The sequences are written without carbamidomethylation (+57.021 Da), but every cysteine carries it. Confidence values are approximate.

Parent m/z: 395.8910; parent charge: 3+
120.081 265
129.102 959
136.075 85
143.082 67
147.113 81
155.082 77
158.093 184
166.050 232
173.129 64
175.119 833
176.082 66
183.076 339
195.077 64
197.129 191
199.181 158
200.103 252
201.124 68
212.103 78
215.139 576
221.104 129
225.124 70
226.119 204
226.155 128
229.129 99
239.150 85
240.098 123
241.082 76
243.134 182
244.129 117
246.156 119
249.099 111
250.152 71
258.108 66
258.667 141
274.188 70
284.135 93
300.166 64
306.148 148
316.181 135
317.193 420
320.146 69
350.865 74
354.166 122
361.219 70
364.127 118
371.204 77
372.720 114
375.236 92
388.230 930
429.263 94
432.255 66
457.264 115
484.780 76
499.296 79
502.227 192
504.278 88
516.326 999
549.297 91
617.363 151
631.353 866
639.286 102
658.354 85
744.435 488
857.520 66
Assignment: AQELLDKAAAR
Confidence: very strong
Modified residues: none; Chemical formula: C50H88N16O17; Calculated mass: 1184.6513 Da; Mass error: -0.1 ppm; From protein: Peptide ABC transporter, peptide-binding protein OppA (oppA, Q73NT1); Residues: 382-392; Taxon: Treponema denticola; Neutral mass: 1184.651 Da; Stretches of unproven order: A1-Q2
Fragment assignments: internal AA (143.082), y1-NH3 (158.093), y1 (175.119), b2-NH3 (183.076), b2 (200.103), internal EL-CO (215.139), internal EL-H2O (225.124), y2-NH3 (229.129), internal QE-H2O (240.098), internal EL (243.134), internal DK (244.129), y2 (246.156), y5-NH3++ (250.152), internal QE (258.108), y5++ (258.667), y3-NH3 (300.166), y6++ (316.181), y3 (317.193), y4-NH3 (371.204), y7++ (372.720), y4 (388.230), y8++ (429.263), y9-H2O++ (484.780), y5-NH3 (499.296), y5 (516.326), y10-NH3++ (549.297), y6 (631.353), y7 (744.435), y8 (857.520)

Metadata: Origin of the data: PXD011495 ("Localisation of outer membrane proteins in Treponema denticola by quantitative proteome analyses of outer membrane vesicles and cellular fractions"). Species sampled: Treponema denticola ATCC 35405. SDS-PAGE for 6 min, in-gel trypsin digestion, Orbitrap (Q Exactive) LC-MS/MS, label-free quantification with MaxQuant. Sample conditions: strain: ATCC 35405. Digestion of the proteins employed trypsin. These spectra were measured on Q Exactive.